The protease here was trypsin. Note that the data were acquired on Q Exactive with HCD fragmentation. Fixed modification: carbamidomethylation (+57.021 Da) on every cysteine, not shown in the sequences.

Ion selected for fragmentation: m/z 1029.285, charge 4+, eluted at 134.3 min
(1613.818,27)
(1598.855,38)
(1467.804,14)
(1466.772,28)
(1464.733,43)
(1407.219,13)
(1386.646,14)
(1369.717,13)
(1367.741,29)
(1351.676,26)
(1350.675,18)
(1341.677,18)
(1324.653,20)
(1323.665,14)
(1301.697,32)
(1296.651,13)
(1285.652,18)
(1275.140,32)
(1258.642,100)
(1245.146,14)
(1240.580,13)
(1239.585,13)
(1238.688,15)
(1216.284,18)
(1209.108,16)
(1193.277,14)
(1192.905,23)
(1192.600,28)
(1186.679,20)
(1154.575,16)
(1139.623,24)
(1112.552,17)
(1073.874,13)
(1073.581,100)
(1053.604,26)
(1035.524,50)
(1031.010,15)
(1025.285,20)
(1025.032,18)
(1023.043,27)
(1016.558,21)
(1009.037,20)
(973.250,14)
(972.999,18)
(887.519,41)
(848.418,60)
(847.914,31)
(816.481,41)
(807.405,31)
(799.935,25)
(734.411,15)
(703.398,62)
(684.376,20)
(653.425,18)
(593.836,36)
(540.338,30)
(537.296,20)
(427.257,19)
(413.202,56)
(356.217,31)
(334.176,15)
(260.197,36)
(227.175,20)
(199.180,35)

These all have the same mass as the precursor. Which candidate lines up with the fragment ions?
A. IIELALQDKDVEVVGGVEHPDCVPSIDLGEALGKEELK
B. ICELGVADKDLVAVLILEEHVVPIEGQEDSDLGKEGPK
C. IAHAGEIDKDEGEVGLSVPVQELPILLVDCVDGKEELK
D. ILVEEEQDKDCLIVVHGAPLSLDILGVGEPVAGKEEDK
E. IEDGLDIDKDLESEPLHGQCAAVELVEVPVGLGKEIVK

A; IIELALQDKDVEVVGGVEHPDCVPSIDLGEALGKEELK. How many b and y ions does each candidate match? 32 for A, 0 for B, 4 for C, 3 for D and 0 for E.

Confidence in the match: 0.99
Labelled peaks: 260.197 -> y2, 703.398 -> y6, 816.481 -> y7, 887.519 -> y8, 1016.558 -> y9, 1073.581 -> y10, 537.296 -> y10++, 1186.679 -> y11, 593.836 -> y11++, 1301.697 -> y12, 1598.855 -> y15, 799.935 -> y15++, 1035.524 -> y19++, 1275.140 -> y24++, 1324.653 -> y25++, 1154.575 -> y32+++, 1296.651 -> y36+++, 227.175 -> b2, 356.217 -> b3, 540.338 -> b5, 653.425 -> b6, 1139.623 -> b10, 1238.688 -> b11, 1367.741 -> b12, 684.376 -> b12++, 1023.043 -> b19++, 1209.108 -> b22++, 1258.642 -> b23++, 1350.675 -> b25++, 1407.219 -> b26++, 1464.733 -> b27++, 1285.652 -> b36+++, 1341.677 -> b25-H2O++, 199.180 -> a2, 1025.032 -> p-NH3++++, 413.202 -> int PSID, 427.257 -> int IELA, 1025.285 -> p-NH3++++ isotope